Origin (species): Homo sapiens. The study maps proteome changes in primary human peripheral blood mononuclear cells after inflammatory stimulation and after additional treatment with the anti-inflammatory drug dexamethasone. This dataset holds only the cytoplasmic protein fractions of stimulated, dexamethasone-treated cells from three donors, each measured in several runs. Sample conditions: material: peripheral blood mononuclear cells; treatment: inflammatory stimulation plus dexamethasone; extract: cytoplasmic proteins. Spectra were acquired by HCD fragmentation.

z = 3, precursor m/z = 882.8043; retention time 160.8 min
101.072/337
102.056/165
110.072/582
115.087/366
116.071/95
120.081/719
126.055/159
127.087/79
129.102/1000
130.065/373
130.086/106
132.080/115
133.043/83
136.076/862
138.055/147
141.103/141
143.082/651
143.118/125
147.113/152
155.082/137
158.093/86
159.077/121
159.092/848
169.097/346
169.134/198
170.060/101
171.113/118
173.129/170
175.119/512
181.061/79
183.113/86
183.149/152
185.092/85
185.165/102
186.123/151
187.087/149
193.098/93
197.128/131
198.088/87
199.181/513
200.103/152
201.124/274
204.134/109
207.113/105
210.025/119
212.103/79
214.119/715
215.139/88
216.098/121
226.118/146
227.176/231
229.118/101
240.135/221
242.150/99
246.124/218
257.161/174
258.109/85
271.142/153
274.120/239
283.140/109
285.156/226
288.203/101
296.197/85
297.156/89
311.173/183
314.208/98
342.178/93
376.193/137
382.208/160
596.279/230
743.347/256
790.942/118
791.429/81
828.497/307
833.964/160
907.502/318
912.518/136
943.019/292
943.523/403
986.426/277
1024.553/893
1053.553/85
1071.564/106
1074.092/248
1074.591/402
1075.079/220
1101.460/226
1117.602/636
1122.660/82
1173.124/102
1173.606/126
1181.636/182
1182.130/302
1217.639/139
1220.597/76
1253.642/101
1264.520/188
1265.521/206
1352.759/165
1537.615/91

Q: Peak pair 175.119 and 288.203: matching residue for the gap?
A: Spacing 113.084 -> leucine or isoleucine (L/I), residue mass 113.084.

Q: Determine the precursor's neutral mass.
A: The calculation (m/z − 1.00728) × 3 returns 2645.391 Da.

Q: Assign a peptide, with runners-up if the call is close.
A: AAAAQSVYAFSARPLAGGEPVSLGSLR (0.99)

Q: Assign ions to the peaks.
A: 101.072 is immonium Q; 102.056 is immonium E; 115.087 is a2; 120.081 is immonium F; 136.076 is immonium Y; 143.082 is b2; 158.093 is y1-NH3; 175.119 is y1; 186.123 is a3; 214.119 is b3; 242.150 is internal-LAG; 257.161 is a4; 271.142 is internal-AAQ; 285.156 is b4; 288.203 is y2; 342.178 is internal-AAAQ; 828.497 is y8; 833.964 is y17++; 907.502 is y18++; 943.019 is y19++; 943.523 is y19++ 13C; 1024.553 is y20++; 1074.092 is y21++; 1074.591 is y21++ 13C; 1117.602 is y22++; 1173.124 is y23-NH3++; 1181.636 is y23++; 1182.130 is y23++ 13C; 1352.759 is y14

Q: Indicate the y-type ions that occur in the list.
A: y1, y2, y8, y14, y17, y18, y19, y20, y21, y22 and y23.

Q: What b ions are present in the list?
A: b2, b3 and b4.

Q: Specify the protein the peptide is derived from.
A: Glutathione peroxidase 1 (GPX1, P07203), residues 10 to 36.